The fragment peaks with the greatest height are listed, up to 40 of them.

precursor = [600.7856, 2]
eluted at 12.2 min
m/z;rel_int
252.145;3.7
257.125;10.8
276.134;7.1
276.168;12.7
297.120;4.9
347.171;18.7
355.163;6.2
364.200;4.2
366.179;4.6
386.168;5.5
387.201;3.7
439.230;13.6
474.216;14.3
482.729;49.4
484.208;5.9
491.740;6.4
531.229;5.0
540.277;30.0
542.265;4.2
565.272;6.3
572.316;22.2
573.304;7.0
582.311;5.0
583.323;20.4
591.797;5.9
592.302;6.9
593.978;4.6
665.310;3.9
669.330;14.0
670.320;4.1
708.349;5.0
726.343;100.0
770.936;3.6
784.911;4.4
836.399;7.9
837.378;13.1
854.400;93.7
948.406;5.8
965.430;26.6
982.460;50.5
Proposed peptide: AFQQGETYTR (prob. 99%)
Mods: none
Calculated mass: 1199.5571 Da
Bonds covered: 8 of 9
Taxon: Myxococcus xanthus
Measured neutral mass: 1199.557 Da
Cleavage: one end was not made by the enzyme
Order not fixed by the main ion series: T9-R10
Fragment ions: 726.343 (y6), 854.400 (y7), 982.460 (y8), 482.729 (y8-H2O++), 540.277 (y4), 965.430 (y8-NH3), 347.171 (b3), 669.330 (y5), 439.230 (y3), 837.378 (y7-NH3), 276.168 (y2), 257.125 (int. QQ), 836.399 (y7-H2O), 276.134 (int. FQ), 491.740 (y8++), 565.272 (y9++), 355.163 (y6-NH3++)

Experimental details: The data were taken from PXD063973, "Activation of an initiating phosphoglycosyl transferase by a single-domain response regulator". The analysed material came from Myxococcus xanthus DK 1622. The sample: strain: DK1622 background; material: cells. Digestion protease: trypsin. Instrument: Orbitrap Exploris 480; fragmentation: HCD.